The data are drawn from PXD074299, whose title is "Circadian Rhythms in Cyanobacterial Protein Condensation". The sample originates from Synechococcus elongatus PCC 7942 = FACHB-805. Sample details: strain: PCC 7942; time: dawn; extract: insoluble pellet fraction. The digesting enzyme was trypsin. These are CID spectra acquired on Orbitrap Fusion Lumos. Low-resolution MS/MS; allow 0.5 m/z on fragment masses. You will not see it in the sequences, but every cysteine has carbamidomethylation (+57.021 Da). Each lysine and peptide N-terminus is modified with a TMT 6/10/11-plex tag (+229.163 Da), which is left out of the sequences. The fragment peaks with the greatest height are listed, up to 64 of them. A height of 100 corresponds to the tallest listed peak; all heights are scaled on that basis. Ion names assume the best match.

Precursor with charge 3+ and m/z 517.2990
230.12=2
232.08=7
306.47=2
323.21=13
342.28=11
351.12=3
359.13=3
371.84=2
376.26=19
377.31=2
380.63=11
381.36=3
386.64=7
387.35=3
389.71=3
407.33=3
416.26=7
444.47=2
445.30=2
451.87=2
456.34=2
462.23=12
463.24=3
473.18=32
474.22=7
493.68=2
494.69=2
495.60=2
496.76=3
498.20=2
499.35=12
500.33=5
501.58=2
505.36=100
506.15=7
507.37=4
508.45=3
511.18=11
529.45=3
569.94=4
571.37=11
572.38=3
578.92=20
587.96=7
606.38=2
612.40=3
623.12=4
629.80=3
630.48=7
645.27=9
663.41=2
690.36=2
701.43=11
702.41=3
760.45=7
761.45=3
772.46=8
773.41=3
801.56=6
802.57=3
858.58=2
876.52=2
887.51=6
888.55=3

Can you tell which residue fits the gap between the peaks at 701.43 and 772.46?
The spacing comes out at 71.03. That corresponds to alanine (A), residue mass 71.04.

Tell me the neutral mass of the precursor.
Multiplying (m/z − 1.00728) by 3 gives a neutral mass of 1548.875 Da.

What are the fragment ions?
  376.26 y1
  505.36 y2
  606.38 y3
  663.41 y4
  389.71 y5^2+
  511.18 y8^2+
  529.45 b3
  630.48 b4
  701.43 b5
  772.46 b6
  887.51 b7
  473.18 b8^2+
  645.27 y4-H2O
  380.63 y5-H2O^2+
  612.40 b4-H2O
  342.28 b5-H2O^2+
  578.92 b10-H2O^2+
  377.31 y1 isotope
  702.41 b5 isotope
  773.41 b6 isotope
  888.55 b7 isotope

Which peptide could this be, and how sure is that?
- VTVTAADGTEK (0.99)